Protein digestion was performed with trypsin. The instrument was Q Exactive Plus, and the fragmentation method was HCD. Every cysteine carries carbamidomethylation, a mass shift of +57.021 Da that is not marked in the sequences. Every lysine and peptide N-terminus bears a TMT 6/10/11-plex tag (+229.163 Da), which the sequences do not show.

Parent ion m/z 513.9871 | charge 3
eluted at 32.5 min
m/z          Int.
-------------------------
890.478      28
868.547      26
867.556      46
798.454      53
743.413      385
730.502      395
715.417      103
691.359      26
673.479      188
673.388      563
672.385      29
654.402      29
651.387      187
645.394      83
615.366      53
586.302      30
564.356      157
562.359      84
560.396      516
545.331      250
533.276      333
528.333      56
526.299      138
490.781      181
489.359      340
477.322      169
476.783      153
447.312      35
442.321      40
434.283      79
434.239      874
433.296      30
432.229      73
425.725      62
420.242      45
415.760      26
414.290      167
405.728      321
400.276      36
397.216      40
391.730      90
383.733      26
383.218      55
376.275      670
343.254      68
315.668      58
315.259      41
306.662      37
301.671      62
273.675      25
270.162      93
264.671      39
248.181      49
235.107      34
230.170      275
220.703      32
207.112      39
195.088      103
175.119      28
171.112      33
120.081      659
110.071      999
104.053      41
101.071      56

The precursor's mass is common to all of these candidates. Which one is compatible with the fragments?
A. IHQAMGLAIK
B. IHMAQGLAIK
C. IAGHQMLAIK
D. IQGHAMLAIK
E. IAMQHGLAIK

The answer is IAMQHGLAIK, option E.

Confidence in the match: high, 99%
Labelled peaks: 101.07 = immonium Q; 104.05 = immonium M; 110.07 = immonium H; 171.11 = int(GL); 195.09 = int(HG); 230.17 = whole tag; 315.26 = a1; 343.25 = b1; 376.28 = y1; 397.22 = b5-NH3^2; 405.73 = b5^2; 414.29 = b2; 425.73 = b6-NH3^2; 434.24 = b6^2; 434.28 = y6^2; 489.36 = y2; 490.78 = b7^2; 526.30 = b8^2; 545.33 = b3; 560.40 = y3; 645.39 = a4; 673.39 = b4; 673.48 = y4; 730.50 = y5; 867.56 = y6
Likely interfering peptide: SDTPLFSSTK [z=3] - 432.23 = b2; 477.32 = y2; 533.28 = b3; 564.36 = y3; 651.39 = y4; 743.41 = b5; 798.45 = y5; 890.48 = b6